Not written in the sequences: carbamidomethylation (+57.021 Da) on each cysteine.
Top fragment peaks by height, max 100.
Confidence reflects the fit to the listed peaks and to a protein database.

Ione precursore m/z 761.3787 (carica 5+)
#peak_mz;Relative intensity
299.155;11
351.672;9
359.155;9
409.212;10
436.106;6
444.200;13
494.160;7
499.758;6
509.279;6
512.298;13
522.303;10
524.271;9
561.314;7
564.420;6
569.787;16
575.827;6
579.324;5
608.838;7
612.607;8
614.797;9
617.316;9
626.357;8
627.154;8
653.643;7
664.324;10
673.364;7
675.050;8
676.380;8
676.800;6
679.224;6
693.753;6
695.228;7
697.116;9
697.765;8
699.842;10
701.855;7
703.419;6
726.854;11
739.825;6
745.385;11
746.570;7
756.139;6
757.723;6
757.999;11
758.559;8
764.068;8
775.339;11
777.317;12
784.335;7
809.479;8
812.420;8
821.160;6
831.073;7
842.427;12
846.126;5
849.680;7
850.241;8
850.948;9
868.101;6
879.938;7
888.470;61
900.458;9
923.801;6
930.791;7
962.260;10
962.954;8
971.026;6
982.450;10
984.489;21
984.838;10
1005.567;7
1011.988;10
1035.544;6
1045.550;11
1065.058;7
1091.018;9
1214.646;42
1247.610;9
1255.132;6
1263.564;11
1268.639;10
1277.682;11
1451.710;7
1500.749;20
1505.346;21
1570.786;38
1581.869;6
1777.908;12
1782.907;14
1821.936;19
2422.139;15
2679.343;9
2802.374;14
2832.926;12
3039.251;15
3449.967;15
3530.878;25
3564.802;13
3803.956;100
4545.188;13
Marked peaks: 676.380 (y6); 888.470 (y8); 1214.646 (y11); 1570.786 (y15); 524.271 (y15(3+)); 1011.988 (y19(2+)); 2802.374 (y26); 3564.802 (y33); 1782.907 (y33(2+)); 409.212 (b4); 522.303 (b5); 579.324 (b6); 569.787 (b10(2+)); 699.842 (y13-H2O(2+)); 561.314 (b6-H2O); 984.489 (b9-NH3)
Match: THGLLGQFFHPIGFEVSDIHPGSDPTKPDATMVVR, probability 90%
Bonds covered: 11 of 34
Protein match: Inter-alpha-trypsin inhibitor heavy chain H1 (ITIH1, P19827)
Position in protein: 827-861
Observed mass: 3801.857 Da
Residues whose order the peaks leave open: T1-H2, G3-L4, Q7-F9, P11-V16, S17-H20, P21-D24, P25-K27, P28-D29, A30-R35

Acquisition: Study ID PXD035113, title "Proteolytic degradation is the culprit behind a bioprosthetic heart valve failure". The analysed material came from Homo sapiens. Protease: trypsin. What were the spectra measured on? maXis.